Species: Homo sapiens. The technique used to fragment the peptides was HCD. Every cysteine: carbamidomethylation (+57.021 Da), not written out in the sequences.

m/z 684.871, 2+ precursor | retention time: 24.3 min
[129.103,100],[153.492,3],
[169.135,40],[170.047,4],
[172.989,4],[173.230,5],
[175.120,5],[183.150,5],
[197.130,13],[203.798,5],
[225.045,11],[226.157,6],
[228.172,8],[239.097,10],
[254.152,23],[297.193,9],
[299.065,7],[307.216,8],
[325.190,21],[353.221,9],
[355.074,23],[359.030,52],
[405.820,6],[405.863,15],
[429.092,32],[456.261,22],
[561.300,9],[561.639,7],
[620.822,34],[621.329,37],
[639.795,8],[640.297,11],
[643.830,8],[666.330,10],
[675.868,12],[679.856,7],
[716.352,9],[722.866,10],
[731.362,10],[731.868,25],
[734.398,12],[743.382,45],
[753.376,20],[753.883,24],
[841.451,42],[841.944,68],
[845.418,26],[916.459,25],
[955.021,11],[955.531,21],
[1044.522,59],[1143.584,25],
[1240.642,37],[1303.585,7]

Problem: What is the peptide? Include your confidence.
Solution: KPVGAAGGSSTPSPR (confident)

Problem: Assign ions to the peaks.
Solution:
| m/z | ion |
|---|---|
| 1044.522 | y12+ |
| 1240.642 | y14+ |
| 621.329 | y14++ isotope |
| 620.822 | y14++ |
| 845.418 | y9+ |
| 1143.584 | y13+ |
| 916.459 | y10+ |
| 254.152 | int. PVG |
| 456.261 | y4+ |
| 325.190 | int. PVGA |
| 675.868 | parent-H2O++ |
| 307.216 | b3-H2O+ |
| 226.157 | b2+ |
| 175.120 | y1+ |

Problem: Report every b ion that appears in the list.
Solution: b2.